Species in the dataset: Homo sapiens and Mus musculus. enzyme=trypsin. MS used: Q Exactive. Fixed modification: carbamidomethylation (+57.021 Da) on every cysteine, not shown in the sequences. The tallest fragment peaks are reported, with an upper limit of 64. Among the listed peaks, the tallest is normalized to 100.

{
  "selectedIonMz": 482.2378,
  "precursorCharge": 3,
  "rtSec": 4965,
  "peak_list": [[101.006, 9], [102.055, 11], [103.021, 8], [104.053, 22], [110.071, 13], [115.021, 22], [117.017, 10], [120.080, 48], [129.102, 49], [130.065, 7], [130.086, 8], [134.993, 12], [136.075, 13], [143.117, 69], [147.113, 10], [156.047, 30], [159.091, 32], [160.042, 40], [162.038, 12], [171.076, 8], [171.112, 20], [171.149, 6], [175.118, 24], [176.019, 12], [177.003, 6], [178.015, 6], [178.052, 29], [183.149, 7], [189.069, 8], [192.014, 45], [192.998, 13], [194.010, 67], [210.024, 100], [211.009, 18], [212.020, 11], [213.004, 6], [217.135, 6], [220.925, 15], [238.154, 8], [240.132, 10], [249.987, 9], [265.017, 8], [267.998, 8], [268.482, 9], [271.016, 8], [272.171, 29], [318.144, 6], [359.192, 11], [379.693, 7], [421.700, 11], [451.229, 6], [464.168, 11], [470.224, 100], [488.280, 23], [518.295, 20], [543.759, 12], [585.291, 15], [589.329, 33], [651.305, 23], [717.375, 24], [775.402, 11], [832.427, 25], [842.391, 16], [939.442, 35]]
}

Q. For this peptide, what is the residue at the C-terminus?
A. R, that is, arginine.

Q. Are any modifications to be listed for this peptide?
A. No, nothing to report.

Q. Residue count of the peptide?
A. The peptide has 13 residues.

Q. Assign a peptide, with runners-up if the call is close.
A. GLSTFPGAEHCLR
Reliability: very high

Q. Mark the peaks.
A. y1 175.12 | y4 585.29 | y7 842.39 | y7++ 421.70 | y8 939.44 | y8++ 470.22 | y9++ 543.76 | b2 171.11 | b4 359.19 | b3-H2O 240.13 | a2 143.12 | immonium E 102.06 | immonium H 110.07 | immonium F 120.08